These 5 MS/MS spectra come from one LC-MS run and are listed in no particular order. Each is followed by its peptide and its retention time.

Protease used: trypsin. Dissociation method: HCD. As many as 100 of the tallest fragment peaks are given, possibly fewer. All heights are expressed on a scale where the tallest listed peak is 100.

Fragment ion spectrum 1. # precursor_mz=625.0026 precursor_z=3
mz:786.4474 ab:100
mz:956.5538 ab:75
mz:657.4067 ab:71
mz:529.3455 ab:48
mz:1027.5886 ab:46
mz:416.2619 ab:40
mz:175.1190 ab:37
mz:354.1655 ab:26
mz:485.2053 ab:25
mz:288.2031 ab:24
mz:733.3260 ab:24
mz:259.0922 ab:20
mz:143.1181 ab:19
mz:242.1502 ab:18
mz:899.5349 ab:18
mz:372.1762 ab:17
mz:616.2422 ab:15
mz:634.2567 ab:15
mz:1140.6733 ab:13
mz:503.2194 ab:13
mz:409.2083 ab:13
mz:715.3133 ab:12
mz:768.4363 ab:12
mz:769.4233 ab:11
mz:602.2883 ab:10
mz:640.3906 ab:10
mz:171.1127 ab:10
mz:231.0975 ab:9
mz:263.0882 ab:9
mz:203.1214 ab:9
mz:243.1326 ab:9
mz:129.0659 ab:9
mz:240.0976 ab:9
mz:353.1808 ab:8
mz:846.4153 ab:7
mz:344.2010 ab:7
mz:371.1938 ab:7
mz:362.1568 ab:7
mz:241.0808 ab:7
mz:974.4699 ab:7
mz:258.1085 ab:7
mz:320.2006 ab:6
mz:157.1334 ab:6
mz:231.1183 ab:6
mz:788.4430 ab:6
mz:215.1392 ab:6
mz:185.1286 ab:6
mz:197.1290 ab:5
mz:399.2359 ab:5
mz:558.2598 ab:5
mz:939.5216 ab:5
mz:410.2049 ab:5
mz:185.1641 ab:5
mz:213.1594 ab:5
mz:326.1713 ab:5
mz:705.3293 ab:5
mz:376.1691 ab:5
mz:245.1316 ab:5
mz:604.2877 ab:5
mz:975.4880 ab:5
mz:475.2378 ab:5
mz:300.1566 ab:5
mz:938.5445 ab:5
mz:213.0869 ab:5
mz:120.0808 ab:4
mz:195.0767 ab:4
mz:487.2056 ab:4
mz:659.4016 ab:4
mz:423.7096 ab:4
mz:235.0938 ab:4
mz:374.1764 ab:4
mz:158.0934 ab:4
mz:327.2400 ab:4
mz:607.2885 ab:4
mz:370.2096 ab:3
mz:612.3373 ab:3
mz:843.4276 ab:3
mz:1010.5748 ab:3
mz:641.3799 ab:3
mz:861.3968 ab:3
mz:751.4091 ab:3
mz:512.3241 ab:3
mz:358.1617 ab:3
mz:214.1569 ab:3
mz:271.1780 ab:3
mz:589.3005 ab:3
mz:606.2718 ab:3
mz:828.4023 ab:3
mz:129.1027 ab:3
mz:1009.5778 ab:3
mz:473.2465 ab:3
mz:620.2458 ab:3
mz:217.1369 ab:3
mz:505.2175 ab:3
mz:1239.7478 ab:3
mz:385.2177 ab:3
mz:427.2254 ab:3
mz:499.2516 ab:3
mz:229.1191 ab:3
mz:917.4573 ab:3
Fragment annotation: y1 +R 175.1190 | y2 +I 288.2031 | y3 +Q 416.2619 | y4 +L 529.3455 | y5 +Q 657.4067 | y6 +E 786.4474 | y7 +L 899.5349 | y8 +G 956.5538 | y9 +A 1027.5886 | y10 +L 1140.6733 | y11 +V 1239.7478 | y13 2+ +MM 751.4091 | b2 +EE 259.0922 | b3 +L 372.1762 | b4 +M 503.2194 | b5 +M 634.2567 | b6 +V 733.3260 | b7 +L 846.4153 | b9 +AG 974.4699 | y1-NH3 158.0934 | y2-NH3 271.1780 | y3-NH3 399.2359 | y4-NH3 512.3241 | y6-H2O 768.4363 | y6-NH3 769.4233 | y6-NH3 2+ 385.2177 | y8-H2O 938.5445 | y8-NH3 939.5216 | y9-H2O 1009.5778 | b2-H2O 241.0808 | b3-H2O 354.1655 | b4-H2O 485.2053 | b5-H2O 616.2422 | b6-H2O 715.3133 | b7-H2O 828.4023 | a2 231.0975 | a6 705.3293 | int AG 129.0659 | int GL-CO 143.1181 | int LA-CO 157.1334 | int GL 171.1127 | int LA 185.1286 | int VL-CO 185.1641 | int MV-CO 203.1214 | int VL 213.1594 | int QL-CO 214.1569 | int EL-CO 215.1392 | int LM-CO 217.1369 | int MV 231.1183 | int MM-CO 235.0938 | int EQ-H2O 240.0976 | int QL 242.1502 | int EL 243.1326 | int LM 245.1316 | int EQ 258.1085 | int MM 263.0882 | int GLE 300.1566 | int MVL 344.2010 | int LEQ-H2O 353.1808 | int MMV 362.1568 | int QLQ 370.2096 | int LEQ 371.1938 | int ELM 374.1764 | int LMMV 475.2378 | int EQLQ 499.2516 | int ELMM 505.2175 | y9-H2O isotope 1010.5748
Match: EELMMVLAGLEQLQIR (prob. 99%)
RT (min): 23.1

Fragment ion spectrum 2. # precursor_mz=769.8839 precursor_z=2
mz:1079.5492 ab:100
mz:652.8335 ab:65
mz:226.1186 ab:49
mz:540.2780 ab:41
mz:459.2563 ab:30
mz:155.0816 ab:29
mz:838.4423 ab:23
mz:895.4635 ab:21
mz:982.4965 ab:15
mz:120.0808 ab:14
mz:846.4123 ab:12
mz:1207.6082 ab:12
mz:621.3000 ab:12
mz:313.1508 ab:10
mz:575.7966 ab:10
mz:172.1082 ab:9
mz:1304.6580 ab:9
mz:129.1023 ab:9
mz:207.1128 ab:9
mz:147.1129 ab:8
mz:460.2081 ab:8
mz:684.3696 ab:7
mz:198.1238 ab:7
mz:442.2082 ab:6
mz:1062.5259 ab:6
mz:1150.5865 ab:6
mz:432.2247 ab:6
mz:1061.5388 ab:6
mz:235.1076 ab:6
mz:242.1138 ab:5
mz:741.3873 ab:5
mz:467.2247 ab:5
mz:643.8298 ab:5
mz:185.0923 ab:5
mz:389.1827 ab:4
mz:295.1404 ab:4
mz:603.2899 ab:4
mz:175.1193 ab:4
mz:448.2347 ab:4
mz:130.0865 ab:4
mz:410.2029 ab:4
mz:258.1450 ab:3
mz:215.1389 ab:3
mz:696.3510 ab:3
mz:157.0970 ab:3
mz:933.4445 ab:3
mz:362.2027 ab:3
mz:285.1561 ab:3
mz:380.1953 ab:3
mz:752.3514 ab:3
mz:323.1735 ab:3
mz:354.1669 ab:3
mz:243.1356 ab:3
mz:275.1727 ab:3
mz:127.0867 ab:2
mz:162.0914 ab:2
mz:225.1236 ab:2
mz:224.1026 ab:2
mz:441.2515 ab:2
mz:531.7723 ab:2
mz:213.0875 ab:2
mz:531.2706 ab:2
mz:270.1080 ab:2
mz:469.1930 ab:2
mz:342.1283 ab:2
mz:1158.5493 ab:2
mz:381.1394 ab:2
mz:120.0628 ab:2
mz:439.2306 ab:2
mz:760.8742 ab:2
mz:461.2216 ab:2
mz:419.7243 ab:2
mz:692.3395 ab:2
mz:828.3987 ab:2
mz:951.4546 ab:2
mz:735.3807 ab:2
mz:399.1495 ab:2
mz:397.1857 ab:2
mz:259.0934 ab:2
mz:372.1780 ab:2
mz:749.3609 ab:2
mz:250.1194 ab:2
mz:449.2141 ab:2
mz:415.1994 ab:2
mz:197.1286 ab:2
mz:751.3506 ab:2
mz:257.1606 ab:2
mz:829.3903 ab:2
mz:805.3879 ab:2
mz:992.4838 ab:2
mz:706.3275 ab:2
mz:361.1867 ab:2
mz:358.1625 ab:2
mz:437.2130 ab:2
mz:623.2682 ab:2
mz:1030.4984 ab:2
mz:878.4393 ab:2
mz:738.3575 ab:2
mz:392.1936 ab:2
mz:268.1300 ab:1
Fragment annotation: y1 +K 147.1129 | y2 +Q 275.1727 | y3 +S 362.2027 | y4 +P 459.2563 | y6 +PQ 684.3696 | y7 +G 741.3873 | y8 +P 838.4423 | y8 2+ 419.7243 | y9 +G 895.4635 | y9 2+ 448.2347 | y10 +S 982.4965 | y11 +P 1079.5492 | y11 2+ 540.2780 | y12 +A 1150.5865 | y12 2+ 575.7966 | y13 +G 1207.6082 | y14 +P 1304.6580 | y14 2+ 652.8335 | y15 2+ +S 696.3510 | b2 +FS 235.1076 | b4 +PG 389.1827 | y1-H2O 129.1023 | y1-NH3 130.0865 | y2-H2O 257.1606 | y2-NH3 258.1450 | y9-NH3 878.4393 | y9-H2O 2+ 439.2306 | y11-H2O 1061.5388 | y11-NH3 1062.5259 | y11-H2O 2+ 531.2706 | y14-H2O 2+ 643.8298 | b5-H2O 442.2082 | a2 207.1128 | a4 361.1867 | parent-H2O 2+ 760.8742 | int PG-CO 127.0867 | int PG 155.0816 | int SP-CO 157.0970 | int SP 185.0923 | int PQ-CO 198.1238 | int SPG-H2O 224.1026 | int PQ 226.1186 | int SPG 242.1138 | int QPS-H2O 295.1404 | int QPS 313.1508 | int PQP 323.1735 | int PGPQ 380.1953 | int PQPS 410.2029 | int PGAPSG 467.2247 | immonium F 120.0808 | y11-H2O 2+ isotope 531.7723
Match: FSPGAPSGPGPQPSQK (prob. 99%)
RT (min): 10.8

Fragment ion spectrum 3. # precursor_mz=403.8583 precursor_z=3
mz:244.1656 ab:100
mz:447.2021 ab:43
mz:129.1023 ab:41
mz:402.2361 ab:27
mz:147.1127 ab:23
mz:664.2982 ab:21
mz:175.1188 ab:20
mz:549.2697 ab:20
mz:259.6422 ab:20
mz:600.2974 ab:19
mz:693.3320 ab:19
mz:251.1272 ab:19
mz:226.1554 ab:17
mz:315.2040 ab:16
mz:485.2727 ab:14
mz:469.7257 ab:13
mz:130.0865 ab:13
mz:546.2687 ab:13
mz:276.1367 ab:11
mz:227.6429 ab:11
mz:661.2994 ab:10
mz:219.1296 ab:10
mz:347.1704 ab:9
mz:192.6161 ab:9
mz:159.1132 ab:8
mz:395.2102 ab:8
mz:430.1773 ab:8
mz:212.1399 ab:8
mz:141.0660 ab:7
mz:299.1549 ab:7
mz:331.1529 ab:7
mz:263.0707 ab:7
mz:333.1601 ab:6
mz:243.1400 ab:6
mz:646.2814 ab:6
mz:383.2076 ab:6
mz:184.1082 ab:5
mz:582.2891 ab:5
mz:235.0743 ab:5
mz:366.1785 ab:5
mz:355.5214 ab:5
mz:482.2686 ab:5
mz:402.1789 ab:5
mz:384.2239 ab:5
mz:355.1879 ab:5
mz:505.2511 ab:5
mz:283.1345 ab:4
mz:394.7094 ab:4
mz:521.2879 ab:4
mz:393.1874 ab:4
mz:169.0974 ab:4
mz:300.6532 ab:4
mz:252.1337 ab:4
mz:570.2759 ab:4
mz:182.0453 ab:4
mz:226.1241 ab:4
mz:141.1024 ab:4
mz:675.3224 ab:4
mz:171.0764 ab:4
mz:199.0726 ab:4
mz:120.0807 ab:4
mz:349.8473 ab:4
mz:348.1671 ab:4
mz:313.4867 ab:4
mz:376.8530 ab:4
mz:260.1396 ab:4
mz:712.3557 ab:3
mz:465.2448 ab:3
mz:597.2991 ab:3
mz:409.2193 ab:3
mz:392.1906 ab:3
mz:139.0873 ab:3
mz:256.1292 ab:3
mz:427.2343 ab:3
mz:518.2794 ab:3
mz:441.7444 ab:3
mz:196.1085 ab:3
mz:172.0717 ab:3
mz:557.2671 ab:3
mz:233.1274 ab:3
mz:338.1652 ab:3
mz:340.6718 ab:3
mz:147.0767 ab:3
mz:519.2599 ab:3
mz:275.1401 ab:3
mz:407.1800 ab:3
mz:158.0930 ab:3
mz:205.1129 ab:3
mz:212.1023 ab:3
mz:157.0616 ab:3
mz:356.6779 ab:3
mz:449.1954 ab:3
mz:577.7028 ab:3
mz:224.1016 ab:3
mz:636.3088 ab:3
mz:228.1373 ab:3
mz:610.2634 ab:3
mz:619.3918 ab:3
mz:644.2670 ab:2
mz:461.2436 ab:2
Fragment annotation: y1 +K 147.1127 | y2 +P 244.1656 | y3 +A 315.2040 | y4 +S 402.2361 | y5 +M[Oxidation] 549.2697 | y5 2+ 275.1401 | y6 +D 664.2982 | b2 +M[Oxidation]K 276.1367 | b3 +G 333.1601 | b4 +N 447.2021 | b4 2+ 224.1016 | b5 +V 546.2687 | b6 +D 661.2994 | b6 2+ 331.1529 | y1-H2O 129.1023 | y1-NH3 130.0865 | y2-H2O 226.1554 | y4-H2O 384.2239 | y4-H2O 2+ 192.6161 | y5-CH4SO 485.2727 | y5-CH4SO 2+ 243.1400 | y6-CH4SO 600.2974 | y6-H2O 646.2814 | b2-CH4SO 212.1399 | b4-NH3 430.1773 | b6-CH4SO 597.2991 | b6-NH3 644.2670 | a5 518.2794 | int AP-CO 141.1024 | int AP 169.0974 | int GN 172.0717 | int M[Oxidation]S 235.0743 | int SAP 256.1292 | int DM[Oxidation] 263.0707
Match: M[Oxidation]KGNVDM[Oxidation]SAPK (prob. 99%)
RT (min): 7.3

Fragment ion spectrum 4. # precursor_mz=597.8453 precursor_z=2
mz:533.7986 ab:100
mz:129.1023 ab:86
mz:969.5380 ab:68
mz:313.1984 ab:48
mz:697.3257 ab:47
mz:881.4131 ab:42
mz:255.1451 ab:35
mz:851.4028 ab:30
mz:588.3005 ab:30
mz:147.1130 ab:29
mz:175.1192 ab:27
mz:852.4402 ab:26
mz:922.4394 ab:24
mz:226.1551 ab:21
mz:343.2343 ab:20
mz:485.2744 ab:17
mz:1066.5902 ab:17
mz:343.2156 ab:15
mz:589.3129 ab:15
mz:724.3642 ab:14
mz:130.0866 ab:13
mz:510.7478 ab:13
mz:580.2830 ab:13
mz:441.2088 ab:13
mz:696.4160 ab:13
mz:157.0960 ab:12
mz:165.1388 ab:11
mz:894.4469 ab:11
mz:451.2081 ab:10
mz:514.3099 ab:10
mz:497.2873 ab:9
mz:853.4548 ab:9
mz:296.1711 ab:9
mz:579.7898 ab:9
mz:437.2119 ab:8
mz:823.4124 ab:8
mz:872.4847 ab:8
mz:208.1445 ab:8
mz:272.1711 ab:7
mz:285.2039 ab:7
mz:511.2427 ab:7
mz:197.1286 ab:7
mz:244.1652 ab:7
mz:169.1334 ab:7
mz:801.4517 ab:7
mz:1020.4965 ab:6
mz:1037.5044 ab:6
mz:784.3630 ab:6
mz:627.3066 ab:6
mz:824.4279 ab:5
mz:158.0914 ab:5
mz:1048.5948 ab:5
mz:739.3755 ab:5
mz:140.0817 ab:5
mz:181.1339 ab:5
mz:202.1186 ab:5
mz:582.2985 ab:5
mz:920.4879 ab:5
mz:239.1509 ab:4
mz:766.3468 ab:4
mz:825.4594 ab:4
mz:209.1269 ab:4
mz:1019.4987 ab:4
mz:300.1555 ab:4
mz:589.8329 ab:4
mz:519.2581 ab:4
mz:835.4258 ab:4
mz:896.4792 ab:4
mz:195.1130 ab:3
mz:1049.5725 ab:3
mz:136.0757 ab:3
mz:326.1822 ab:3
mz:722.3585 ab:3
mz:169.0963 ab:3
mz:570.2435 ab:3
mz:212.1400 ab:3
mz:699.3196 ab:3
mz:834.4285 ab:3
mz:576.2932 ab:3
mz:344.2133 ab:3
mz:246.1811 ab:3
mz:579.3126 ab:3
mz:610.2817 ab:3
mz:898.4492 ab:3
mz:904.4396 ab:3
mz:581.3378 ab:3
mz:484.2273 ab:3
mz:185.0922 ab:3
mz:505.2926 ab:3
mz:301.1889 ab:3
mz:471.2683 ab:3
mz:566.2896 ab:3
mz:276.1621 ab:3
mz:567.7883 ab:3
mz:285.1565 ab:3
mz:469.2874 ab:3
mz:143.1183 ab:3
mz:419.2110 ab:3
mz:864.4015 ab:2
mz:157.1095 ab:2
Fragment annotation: y1 +K 147.1130 | y2 +V 246.1811 | y3 +P 343.2343 | y8 801.4517 | y9 +A 872.4847 | y10 +P 969.5380 | y10 2+ 485.2744 | y11 +P 1066.5902 | y11 2+ 533.7986 | b2 +KP 226.1551 | b8 739.3755 | y1-H2O 129.1023 | y1-NH3 130.0866 | y11-NH3 1049.5725 | b2-H2O 208.1445 | b2-NH3 209.1269 | b9-NH3 835.4258 | int NGL 285.1565
Match: KPPASSNGLPVK (prob. 99%)
RT (min): 8.6

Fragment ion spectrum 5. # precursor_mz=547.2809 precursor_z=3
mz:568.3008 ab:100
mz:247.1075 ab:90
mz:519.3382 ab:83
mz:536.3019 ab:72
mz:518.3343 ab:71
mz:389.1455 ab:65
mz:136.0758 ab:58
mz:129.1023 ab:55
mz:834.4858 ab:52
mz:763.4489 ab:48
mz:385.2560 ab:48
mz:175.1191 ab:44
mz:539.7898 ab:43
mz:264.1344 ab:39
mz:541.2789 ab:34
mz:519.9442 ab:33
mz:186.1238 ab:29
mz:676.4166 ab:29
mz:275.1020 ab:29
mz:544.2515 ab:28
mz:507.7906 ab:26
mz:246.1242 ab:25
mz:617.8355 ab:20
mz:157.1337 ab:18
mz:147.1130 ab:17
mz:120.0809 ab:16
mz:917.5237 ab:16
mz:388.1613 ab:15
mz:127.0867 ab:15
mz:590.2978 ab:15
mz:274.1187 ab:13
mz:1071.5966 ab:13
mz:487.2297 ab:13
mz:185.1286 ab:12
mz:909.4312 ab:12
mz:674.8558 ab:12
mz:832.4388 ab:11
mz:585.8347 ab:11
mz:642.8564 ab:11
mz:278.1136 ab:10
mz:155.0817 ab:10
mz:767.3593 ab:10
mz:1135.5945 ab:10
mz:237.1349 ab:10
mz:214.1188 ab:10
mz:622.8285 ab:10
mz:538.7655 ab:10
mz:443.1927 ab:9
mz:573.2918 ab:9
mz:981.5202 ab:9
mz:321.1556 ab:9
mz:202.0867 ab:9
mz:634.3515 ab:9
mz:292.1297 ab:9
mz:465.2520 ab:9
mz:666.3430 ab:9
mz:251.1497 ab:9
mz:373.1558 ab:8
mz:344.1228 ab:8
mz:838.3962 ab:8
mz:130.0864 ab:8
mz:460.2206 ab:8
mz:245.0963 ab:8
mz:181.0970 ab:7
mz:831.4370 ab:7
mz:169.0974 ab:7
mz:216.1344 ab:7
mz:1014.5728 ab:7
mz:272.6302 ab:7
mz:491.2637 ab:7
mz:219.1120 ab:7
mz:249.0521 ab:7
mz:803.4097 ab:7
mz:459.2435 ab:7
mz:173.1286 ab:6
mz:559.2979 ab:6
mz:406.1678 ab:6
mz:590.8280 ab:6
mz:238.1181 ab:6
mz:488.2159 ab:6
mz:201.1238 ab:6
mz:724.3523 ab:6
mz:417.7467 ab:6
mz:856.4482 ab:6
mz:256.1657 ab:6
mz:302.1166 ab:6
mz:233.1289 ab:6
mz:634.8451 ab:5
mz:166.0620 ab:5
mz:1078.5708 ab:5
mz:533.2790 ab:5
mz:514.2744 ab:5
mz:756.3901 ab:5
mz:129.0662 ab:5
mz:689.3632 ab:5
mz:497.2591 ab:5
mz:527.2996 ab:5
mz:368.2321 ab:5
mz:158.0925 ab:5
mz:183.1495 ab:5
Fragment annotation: y1 +R 175.1191 | y3 +PL 385.2560 | y5 +KY 676.4166 | y6 +S 763.4489 | y7 +A 834.4858 | y7 2+ 417.7467 | y8 +M[Oxidation] 981.5202 | y8 2+ 491.2637 | y9 +P 1078.5708 | y9 2+ 539.7898 | y10 +G 1135.5945 | y10 2+ 568.3008 | y11 2+ +V 617.8355 | y12 2+ +N 674.8558 | y13 2+ +Y 756.3901 | b2 +QY 292.1297 | y1-NH3 158.0925 | y3-NH3 368.2321 | y8-CH4SO 917.5237 | y9-CH4SO 1014.5728 | y9-CH4SO 2+ 507.7906 | y10-CH4SO 1071.5966 | y10-CH4SO 2+ 536.3019 | y10-H2O 2+ 559.2979 | y11-CH4SO 2+ 585.8347 | y12-CH4SO 2+ 642.8564 | y12-NH3 2+ 666.3430 | b2-H2O 274.1187 | b2-NH3 275.1020 | b3-H2O 388.1613 | b3-NH3 389.1455 | b4-H2O 487.2297 | b4-NH3 488.2159 | b5-H2O 544.2515 | b13-H2O 2+ 724.3523 | a2 264.1344 | parent-H2O 3+ 541.2789 | int GP-CO 127.0867 | int GP 155.0817 | int NV-CO 186.1238 | int NV 214.1188 | int SK 216.1344 | int PM[Oxidation] 245.0963 | int YN 278.1136 | int GPM[Oxidation] 302.1166 | int GPM[Oxidation]A 373.1558 | immonium Y 136.0758
Match: QYNVGPM[Oxidation]ASKYPLR (prob. 99%)
RT (min): 11.2